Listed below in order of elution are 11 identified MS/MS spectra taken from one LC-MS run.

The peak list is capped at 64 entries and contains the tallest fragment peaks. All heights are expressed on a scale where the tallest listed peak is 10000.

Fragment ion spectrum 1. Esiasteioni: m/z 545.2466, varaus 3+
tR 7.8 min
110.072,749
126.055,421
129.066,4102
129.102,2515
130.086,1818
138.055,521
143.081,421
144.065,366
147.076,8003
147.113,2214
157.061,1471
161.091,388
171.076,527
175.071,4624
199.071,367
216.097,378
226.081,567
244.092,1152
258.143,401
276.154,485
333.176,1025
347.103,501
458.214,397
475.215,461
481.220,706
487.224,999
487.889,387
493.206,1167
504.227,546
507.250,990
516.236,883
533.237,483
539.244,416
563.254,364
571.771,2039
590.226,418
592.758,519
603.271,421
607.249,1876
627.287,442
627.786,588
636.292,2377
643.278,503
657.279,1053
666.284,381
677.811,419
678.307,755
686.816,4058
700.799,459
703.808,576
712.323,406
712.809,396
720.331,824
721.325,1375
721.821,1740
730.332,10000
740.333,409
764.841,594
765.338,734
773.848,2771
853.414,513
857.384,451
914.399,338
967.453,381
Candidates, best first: {"SSSTEERHLNC[+57.0215]GEK": 0.99}
Peak assignments: 147.11 = y1 | 276.15 = y2 | 333.18 = y3 | 493.21 = y4 | 607.25 = y5 | 720.33 = y6 | 857.38 = y7 | 507.25 = y8(2+) | 571.77 = y9(2+) | 636.29 = y10(2+) | 686.82 = y11(2+) | 458.21 = y11(3+) | 730.33 = y12(2+) | 487.22 = y12(3+) | 773.85 = y13(2+) | 516.24 = y13(3+) | 175.07 = b2 | 914.40 = b8 | 129.10 = y1-H2O | 130.09 = y1-NH3 | 258.14 = y2-H2O | 590.23 = y5-NH3 | 563.25 = y9-NH3(2+) | 627.29 = y10-H2O(2+) | 677.81 = y11-H2O(2+) | 678.31 = y11-NH3(2+) | 721.33 = y12-H2O(2+) | 721.82 = y12-NH3(2+) | 764.84 = y13-H2O(2+) | 765.34 = y13-NH3(2+) | 157.06 = b2-H2O | 244.09 = b3-H2O | 147.08 = a2 | 539.24 = precursor-H2O(3+) | 347.10 = internal C[+57.0215]GE | 110.07 = H immonium | 627.79 = y10-H2O(2+) isotope

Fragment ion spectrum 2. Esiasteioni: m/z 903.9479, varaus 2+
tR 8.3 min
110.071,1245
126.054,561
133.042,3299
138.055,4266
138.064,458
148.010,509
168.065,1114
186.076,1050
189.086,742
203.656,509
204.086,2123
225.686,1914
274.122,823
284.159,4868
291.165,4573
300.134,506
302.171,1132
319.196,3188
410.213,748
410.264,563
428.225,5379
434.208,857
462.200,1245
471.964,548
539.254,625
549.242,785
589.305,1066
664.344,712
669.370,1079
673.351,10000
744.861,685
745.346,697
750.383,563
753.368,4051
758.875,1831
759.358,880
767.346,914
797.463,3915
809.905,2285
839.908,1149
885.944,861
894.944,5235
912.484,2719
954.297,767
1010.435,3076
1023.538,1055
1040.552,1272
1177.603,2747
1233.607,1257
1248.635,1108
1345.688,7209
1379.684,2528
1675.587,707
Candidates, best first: {"TSLC[+57.0215]PAHQDKLQHGSK": 0.99}
Peak assignments: 291.17 = y3 | 428.23 = y4 | 669.37 = y6 | 797.46 = y7 | 912.48 = y8 | 1040.55 = y9 | 1177.60 = y10 | 589.31 = y10(2+) | 1248.64 = y11 | 1345.69 = y12 | 673.35 = y12(2+) | 753.37 = y13(2+) | 809.91 = y14(2+) | 189.09 = b2 | 302.17 = b3 | 462.20 = b4 | 767.35 = b7 | 1010.44 = b9 | 1379.68 = b12 | 758.88 = b13(2+) | 410.21 = y4-H2O | 539.25 = y5-NH3 | 664.34 = y12-H2O(2+) | 744.86 = y13-NH3(2+) | 284.16 = b3-H2O | 1233.61 = b11-H2O | 434.21 = a4 | 894.94 = precursor-H2O(2+) | 274.12 = internal LC[+57.0215] | 549.24 = internal PAHQD | 110.07 = H immonium | 133.04 = C(cam) immonium

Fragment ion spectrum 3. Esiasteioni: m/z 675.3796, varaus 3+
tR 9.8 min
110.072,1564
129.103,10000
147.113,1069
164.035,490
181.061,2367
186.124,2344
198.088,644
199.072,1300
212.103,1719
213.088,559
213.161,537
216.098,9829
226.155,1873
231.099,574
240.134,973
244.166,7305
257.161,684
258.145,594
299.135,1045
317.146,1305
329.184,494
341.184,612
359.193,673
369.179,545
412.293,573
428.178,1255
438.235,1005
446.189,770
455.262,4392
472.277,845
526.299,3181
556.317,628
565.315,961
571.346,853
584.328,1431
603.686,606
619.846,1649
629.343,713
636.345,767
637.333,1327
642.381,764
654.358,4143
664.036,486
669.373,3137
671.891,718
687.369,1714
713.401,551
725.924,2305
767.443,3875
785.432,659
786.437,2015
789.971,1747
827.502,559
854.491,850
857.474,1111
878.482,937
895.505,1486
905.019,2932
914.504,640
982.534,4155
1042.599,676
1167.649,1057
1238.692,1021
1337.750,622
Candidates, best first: {"SQTEKLVAGKSQIQAPNPK": 0.99}
Peak assignments: 147.11 = y1 | 244.17 = y2 | 455.26 = y4 | 526.30 = y5 | 654.36 = y6 | 767.44 = y7 | 895.51 = y8 | 982.53 = y9 | 1167.65 = y11 | 584.33 = y11(2+) | 1238.69 = y12 | 619.85 = y12(2+) | 1337.75 = y13 | 725.92 = y14(2+) | 789.97 = y15(2+) | 854.49 = y16(2+) | 905.02 = y17(2+) | 216.10 = b2 | 317.15 = b3 | 446.19 = b4 | 687.37 = b6 | 786.44 = b7 | 857.47 = b8 | 914.50 = b9 | 1042.60 = b10 | 565.32 = b11(2+) | 629.34 = b12(2+) | 785.43 = b15(2+) | 129.10 = y1-H2O | 226.16 = y2-H2O | 341.18 = y3-NH3 | 438.24 = y4-NH3 | 637.33 = y6-NH3 | 878.48 = y8-NH3 | 198.09 = b2-H2O | 199.07 = b2-NH3 | 299.14 = b3-H2O | 428.18 = b4-H2O | 186.12 = internal GK | 212.10 = internal PN | 213.09 = internal TE-H2O | 213.16 = internal LV | 231.10 = internal TE | 240.13 = internal EK-H2O | 257.16 = internal AGK | 258.15 = internal EK | 329.18 = internal SQI | 359.19 = internal TEK | 412.29 = internal KLVA | 472.28 = internal TEKL

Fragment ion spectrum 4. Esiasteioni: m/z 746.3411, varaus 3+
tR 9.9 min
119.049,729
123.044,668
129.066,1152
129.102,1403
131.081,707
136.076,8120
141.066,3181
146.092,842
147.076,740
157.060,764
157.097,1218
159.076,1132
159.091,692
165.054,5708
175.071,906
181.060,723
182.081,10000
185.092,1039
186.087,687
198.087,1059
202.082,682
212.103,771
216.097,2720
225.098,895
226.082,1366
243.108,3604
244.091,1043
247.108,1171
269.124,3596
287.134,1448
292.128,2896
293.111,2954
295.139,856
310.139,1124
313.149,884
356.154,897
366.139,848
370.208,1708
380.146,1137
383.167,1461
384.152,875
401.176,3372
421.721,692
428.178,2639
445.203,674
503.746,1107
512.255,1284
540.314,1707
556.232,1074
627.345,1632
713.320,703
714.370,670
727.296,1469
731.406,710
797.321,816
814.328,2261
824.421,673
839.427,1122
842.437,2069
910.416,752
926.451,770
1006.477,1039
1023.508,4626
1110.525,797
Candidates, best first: {"GTQNPSQDQGNSPSGKGISSQY": 0.90}
Peak assignments: 182.08 = y1 | 310.14 = y2 | 839.43 = y8 | 926.45 = y9 | 1023.51 = y10 | 512.26 = y10(2+) | 159.08 = b2 | 287.13 = b3 | 401.18 = b4 | 713.32 = b7 | 292.13 = y2-H2O | 293.11 = y2-NH3 | 380.15 = y3-NH3 | 1006.48 = y10-NH3 | 503.75 = y10-NH3(2+) | 141.07 = b2-H2O | 269.12 = b3-H2O | 383.17 = b4-H2O | 384.15 = b4-NH3 | 131.08 = a2 | 147.08 = internal SS-CO | 157.06 = internal SS-H2O | 157.10 = internal PS-CO | 175.07 = internal SS | 185.09 = internal PS | 186.09 = internal QG | 198.09 = internal SQ-H2O | 202.08 = internal NS | 212.10 = internal NP | 216.10 = internal SQ | 243.11 = internal QN | 244.09 = internal QD | 295.14 = internal PSQ-H2O | 313.15 = internal PSQ | 356.15 = internal GNSP | 370.21 = internal PSGK | 428.18 = internal PSQD | 540.31 = internal PSGKGI | 556.23 = internal PSQDQ | 136.08 = Y immonium

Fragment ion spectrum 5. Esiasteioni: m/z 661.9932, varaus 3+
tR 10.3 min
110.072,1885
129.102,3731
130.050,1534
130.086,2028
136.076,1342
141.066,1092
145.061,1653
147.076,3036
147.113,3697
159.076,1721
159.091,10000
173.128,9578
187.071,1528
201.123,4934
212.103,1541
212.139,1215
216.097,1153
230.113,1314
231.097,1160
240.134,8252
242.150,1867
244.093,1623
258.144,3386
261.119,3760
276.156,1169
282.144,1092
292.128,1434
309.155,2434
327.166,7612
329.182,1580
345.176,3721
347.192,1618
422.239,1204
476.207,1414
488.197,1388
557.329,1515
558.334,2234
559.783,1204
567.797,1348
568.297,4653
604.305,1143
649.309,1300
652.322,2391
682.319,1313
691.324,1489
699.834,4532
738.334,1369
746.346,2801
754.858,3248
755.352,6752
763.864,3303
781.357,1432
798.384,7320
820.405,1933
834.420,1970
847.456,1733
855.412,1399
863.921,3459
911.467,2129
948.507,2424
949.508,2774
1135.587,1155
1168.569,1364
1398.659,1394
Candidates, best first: {"GSISIQTEEQIHGKSQNQ": 0.99}
Peak assignments: 147.08 = y1 | 261.12 = y2 | 476.21 = y4 | 604.31 = y5 | 798.38 = y7 | 911.47 = y8 | 1168.57 = y10 | 649.31 = y11(2+) | 1398.66 = y12 | 699.83 = y12(2+) | 763.86 = y13(2+) | 820.41 = y14(2+) | 863.92 = y15(2+) | 145.06 = b2 | 258.14 = b3 | 345.18 = b4 | 130.05 = y1-NH3 | 244.09 = y2-NH3 | 781.36 = y7-NH3 | 691.32 = y12-NH3(2+) | 754.86 = y13-H2O(2+) | 755.35 = y13-NH3(2+) | 855.41 = y15-NH3(2+) | 240.13 = b3-H2O | 327.17 = b4-H2O | 173.13 = internal SI-CO | 201.12 = internal SI | 212.10 = internal QT-H2O | 216.10 = internal SQ | 230.11 = internal QT | 231.10 = internal TE | 242.15 = internal IQ | 329.18 = internal SIQ | 488.20 = internal QTEE | 110.07 = H immonium

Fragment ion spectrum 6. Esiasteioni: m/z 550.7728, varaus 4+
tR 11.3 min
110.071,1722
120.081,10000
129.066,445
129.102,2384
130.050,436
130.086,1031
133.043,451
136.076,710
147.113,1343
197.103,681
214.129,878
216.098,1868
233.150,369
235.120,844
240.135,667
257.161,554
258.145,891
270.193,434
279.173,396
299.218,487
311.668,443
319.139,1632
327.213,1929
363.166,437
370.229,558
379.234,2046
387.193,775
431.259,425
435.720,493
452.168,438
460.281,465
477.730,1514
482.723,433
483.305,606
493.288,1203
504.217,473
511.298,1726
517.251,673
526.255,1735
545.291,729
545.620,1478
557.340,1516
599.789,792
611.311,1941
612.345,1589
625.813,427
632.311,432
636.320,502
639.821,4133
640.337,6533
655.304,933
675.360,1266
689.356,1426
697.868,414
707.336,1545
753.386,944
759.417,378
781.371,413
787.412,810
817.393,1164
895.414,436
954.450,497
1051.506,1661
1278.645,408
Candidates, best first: {"GRLPSEFSQFPHGQKGQHY": 0.99}
Peak assignments: 319.14 = y2 | 504.22 = y4 | 632.31 = y5 | 817.39 = y7 | 954.45 = y8 | 477.73 = y8(2+) | 1051.51 = y9 | 526.26 = y9(2+) | 599.79 = y10(2+) | 707.34 = y12(2+) | 214.13 = b2 | 327.21 = b3 | 511.30 = b5 | 640.34 = b6 | 787.41 = b7 | 655.30 = y11-NH3(2+) | 197.10 = b2-NH3 | 493.29 = b5-H2O | 311.67 = b6-H2O(2+) | 299.22 = a3 | 483.31 = a5 | 612.35 = a6 | 759.42 = a7 | 216.10 = internal SQ | 235.12 = internal PH | 257.16 = internal QK | 270.19 = internal RL | 363.17 = internal FSQ | 110.07 = H immonium | 120.08 = F immonium | 136.08 = Y immonium

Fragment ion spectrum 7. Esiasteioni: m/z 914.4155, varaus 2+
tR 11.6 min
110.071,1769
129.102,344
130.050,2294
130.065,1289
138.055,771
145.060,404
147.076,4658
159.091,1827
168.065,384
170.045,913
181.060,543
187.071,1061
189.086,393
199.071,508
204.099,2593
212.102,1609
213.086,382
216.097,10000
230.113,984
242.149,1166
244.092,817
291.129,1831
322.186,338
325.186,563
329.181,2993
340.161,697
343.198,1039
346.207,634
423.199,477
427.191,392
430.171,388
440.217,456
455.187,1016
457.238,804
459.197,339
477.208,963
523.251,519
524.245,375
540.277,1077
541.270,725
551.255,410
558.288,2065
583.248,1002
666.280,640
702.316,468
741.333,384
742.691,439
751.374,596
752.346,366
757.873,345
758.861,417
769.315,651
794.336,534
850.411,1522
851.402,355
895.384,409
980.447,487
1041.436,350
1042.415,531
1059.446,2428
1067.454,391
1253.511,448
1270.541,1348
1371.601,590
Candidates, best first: {"SQIQTPNPNQDQWSGQ": 0.99}
Peak assignments: 147.08 = y1 | 204.10 = y2 | 291.13 = y3 | 477.21 = y4 | 1059.45 = y9 | 1270.54 = y11 | 1371.60 = y12 | 216.10 = b2 | 329.18 = b3 | 457.24 = b4 | 558.29 = b5 | 130.05 = y1-NH3 | 187.07 = y2-NH3 | 459.20 = y4-H2O | 1041.44 = y9-H2O | 1042.42 = y9-NH3 | 1253.51 = y11-NH3 | 199.07 = b2-NH3 | 440.22 = b4-NH3 | 540.28 = b5-H2O | 751.37 = b7-H2O | 145.06 = internal SG | 212.10 = internal PN | 230.11 = internal QT | 242.15 = internal QI | 244.09 = internal QD | 325.19 = internal IQT-H2O | 340.16 = internal PNQ | 343.20 = internal IQT | 423.20 = internal PNPN | 430.17 = internal DQW | 455.19 = internal PNQD | 551.26 = internal PNPNQ | 583.25 = internal PNQDQ | 666.28 = internal PNPNQD | 159.09 = W immonium

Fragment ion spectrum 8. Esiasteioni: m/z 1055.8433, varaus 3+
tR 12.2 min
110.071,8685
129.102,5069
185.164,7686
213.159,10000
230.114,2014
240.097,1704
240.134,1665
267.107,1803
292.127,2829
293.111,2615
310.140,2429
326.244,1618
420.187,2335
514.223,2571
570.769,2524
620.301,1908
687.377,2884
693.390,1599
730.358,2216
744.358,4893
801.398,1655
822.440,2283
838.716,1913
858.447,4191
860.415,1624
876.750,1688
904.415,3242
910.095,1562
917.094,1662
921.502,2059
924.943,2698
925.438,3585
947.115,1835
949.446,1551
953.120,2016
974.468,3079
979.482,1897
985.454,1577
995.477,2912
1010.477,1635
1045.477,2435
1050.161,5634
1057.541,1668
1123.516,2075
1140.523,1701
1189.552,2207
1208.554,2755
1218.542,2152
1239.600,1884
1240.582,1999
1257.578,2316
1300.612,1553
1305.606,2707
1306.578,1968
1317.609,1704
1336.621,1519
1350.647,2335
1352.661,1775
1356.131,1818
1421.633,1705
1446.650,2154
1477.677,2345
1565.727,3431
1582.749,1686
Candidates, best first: {"IVITEHEVAQDDHLTQQYNEDRNPIST": 0.99}
Peak assignments: 687.38 = y6 | 1045.48 = y9 | 1208.55 = y10 | 1336.62 = y11 | 1565.73 = y13 | 1305.61 = y22(2+) | 213.16 = b2 | 326.24 = b3 | 693.39 = b6 | 822.44 = b7 | 921.50 = b8 | 1350.65 = b12 | 744.36 = b13(2+) | 979.48 = b17(2+) | 1446.65 = y12-H2O | 185.16 = a2 | 1050.16 = precursor-NH3(3+) | 420.19 = internal QQY | 110.07 = H immonium

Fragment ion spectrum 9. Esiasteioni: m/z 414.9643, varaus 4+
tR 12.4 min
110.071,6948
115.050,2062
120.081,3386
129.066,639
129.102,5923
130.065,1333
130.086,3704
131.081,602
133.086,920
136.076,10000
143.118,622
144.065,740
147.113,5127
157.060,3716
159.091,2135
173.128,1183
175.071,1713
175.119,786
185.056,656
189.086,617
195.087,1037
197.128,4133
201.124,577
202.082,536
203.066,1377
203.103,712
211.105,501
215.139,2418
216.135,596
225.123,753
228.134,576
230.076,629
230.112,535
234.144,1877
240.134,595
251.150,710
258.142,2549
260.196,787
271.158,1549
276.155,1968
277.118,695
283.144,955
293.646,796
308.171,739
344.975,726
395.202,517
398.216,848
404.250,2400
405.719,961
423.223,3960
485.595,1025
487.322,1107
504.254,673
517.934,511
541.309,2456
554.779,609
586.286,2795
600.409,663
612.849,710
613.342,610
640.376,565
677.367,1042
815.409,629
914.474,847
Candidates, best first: {"SN[+0.9840]TEERLWVHGLSK": 0.99}
Peak assignments: 147.11 = y1 | 234.14 = y2 | 404.25 = y4 | 541.31 = y5 | 271.16 = y5(2+) | 640.38 = y6 | 276.16 = y7(3+) | 612.85 = y10(2+) | 677.37 = y11(2+) | 485.60 = y12(3+) | 203.07 = b2 | 129.10 = y1-H2O | 130.09 = y1-NH3 | 216.14 = y2-H2O | 185.06 = b2-H2O | 175.07 = a2 | 240.13 = internal GLS-H2O | 258.14 = internal GLS | 308.17 = internal HGL | 395.20 = internal HGLS | 110.07 = H immonium | 159.09 = W immonium

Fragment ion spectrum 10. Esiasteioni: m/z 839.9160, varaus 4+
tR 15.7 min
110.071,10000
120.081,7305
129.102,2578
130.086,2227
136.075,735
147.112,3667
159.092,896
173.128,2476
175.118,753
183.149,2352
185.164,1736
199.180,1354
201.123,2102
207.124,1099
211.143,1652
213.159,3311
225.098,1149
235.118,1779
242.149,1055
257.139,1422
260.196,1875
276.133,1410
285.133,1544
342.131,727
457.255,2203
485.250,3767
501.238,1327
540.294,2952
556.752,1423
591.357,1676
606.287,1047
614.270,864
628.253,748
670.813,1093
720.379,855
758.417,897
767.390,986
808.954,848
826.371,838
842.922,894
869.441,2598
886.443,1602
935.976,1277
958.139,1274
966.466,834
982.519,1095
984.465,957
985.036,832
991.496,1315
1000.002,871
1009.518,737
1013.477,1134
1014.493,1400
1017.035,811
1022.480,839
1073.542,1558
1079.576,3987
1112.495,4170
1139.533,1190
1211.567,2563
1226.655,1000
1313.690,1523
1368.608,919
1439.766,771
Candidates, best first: {"SLFHPEDTGQVFQVSHSFPHPLYDMSLLK": 0.99}
Peak assignments: 147.11 = y1 | 260.20 = y2 | 591.36 = y5 | 869.44 = y7 | 982.52 = y8 | 1079.58 = y9 | 540.29 = y9(2+) | 1313.69 = y11 | 842.92 = y14(2+) | 886.44 = y15(2+) | 935.98 = y16(2+) | 1000.00 = y17(2+) | 1073.54 = y18(2+) | 958.14 = y25(3+) | 201.12 = b2 | 485.25 = b4 | 826.37 = b7 | 1112.50 = b10 | 556.75 = b10(2+) | 1211.57 = b11 | 606.29 = b11(2+) | 1022.48 = b18(2+) | 1139.53 = b20(2+) | 129.10 = y1-H2O | 130.09 = y1-NH3 | 991.50 = y17-NH3(2+) | 670.81 = b12-H2O(2+) | 1013.48 = b18-H2O(2+) | 173.13 = a2 | 457.26 = a4 | 183.15 = internal PL-CO | 207.12 = internal HP-CO | 211.14 = internal PL | 225.10 = internal SH | 235.12 = internal HP | 257.14 = internal FH-CO | 276.13 = internal FQ | 285.13 = internal FH | 342.13 = internal PED | 628.25 = internal PEDTGQ | 110.07 = H immonium | 120.08 = F immonium | 136.08 = Y immonium

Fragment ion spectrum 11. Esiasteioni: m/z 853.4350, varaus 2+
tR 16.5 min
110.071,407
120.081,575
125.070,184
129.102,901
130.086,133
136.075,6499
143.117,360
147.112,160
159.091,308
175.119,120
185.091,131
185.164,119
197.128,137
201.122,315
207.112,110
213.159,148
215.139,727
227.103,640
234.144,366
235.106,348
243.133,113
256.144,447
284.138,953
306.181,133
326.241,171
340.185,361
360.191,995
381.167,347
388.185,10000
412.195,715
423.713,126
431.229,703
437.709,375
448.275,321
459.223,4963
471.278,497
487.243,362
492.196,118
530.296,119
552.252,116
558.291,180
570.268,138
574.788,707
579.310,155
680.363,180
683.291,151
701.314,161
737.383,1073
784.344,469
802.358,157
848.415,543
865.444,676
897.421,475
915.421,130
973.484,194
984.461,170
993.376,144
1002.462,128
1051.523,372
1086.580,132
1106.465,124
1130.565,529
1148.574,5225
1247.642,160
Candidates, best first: {"[-17.0265]-QIYAVPWQGTMTLSK": 0.99}
Peak assignments: 147.11 = y1 | 234.14 = y2 | 448.28 = y4 | 579.31 = y5 | 680.36 = y6 | 737.38 = y7 | 865.44 = y8 | 1051.52 = y9 | 1148.57 = y10 | 574.79 = y10(2+) | 1247.64 = y11 | 388.19 = b3 | 459.22 = b4 | 558.29 = b5 | 129.10 = y1-H2O | 130.09 = y1-NH3 | 848.42 = y8-NH3 | 1130.57 = y10-H2O | 207.11 = b2-H2O | 197.13 = a2 | 360.19 = a3 | 431.23 = a4 | 530.30 = a5 | 201.12 = internal LS | 215.14 = internal TL | 235.11 = internal YA | 256.14 = internal PW-CO | 284.14 = internal PW | 412.20 = internal PWQ | 570.27 = internal PWQGT | 136.08 = Y immonium | 159.09 = W immonium

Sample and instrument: This sample is of Homo sapiens origin. Development of a multiplex selected reaction monitoring assay for 15 human tissue kallikreins using synthetic heavy-labeled peptides. Performance was tested on several mass spectrometers and on seminal plasma, sweat and cervico-vaginal fluid. Sample conditions: material: seminal plasma. Fragmentation used: HCD.